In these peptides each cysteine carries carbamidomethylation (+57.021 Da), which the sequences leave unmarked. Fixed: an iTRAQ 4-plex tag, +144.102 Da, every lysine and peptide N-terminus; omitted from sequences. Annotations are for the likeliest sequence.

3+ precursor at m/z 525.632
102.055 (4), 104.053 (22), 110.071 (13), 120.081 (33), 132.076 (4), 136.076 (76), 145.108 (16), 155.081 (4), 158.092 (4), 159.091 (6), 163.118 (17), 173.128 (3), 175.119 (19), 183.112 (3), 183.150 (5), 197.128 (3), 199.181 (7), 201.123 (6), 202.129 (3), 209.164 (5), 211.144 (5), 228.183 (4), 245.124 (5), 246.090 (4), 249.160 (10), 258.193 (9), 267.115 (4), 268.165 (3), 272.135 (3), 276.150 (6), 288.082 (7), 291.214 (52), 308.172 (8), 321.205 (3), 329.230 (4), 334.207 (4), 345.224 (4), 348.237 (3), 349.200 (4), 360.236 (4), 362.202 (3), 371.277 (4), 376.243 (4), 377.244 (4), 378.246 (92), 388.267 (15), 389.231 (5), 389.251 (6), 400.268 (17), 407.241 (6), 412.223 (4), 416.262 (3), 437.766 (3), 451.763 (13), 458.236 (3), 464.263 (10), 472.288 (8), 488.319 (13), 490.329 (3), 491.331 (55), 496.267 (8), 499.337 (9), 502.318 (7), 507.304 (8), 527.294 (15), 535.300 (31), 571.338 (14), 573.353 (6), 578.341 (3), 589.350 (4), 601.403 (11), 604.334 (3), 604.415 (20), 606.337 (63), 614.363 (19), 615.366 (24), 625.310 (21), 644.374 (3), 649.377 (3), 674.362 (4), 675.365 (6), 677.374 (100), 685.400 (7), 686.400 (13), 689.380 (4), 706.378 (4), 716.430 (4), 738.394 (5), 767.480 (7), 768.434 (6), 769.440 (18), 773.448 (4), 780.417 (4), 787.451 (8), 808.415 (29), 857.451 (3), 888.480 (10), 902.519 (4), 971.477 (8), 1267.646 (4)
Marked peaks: 291.214 -> y(1) +K; 378.246 -> y(2) +S; 491.331 -> y(3) +I; 604.415 -> y(4) +L; 767.480 -> y(5) +Y; 308.172 -> b(1) +Y; 407.241 -> b(2) +V; 464.263 -> b(3) +G; 535.300 -> b(4) +A; 606.337 -> b(5) +A; 677.374 -> b(6) +A; 808.415 -> b(7) +M; 971.477 -> b(8) +Y; 360.236 -> y(2)-H2O; 389.231 -> b(2)-H2O; 507.304 -> a(4); 578.341 -> a(5); 649.377 -> a(6); 780.417 -> a(7); 173.128 -> int. IS-CO; 183.112 -> int. IS-H2O; 201.123 -> int. IS; 104.053 -> imm M; 136.076 -> imm Y; 145.108 -> intact tag
Suggested sequence: YVGAAAMYLISK - near certain, 99%
Modified residues: only the fixed ones
Calculated mass: 1573.8782 Da
Intensity explained: 53%
Backbone bonds with an ion: 11 of 11
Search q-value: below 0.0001
Protein's organism: Mus musculus
Measured neutral mass: 1573.874 Da
Order taken from the database: none

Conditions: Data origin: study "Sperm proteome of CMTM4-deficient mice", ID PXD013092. Sampled organism(s): Mus musculus. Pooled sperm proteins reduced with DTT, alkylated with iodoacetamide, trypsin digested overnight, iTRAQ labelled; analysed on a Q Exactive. The digesting enzyme was trypsin. The peptides were measured on Q Exactive.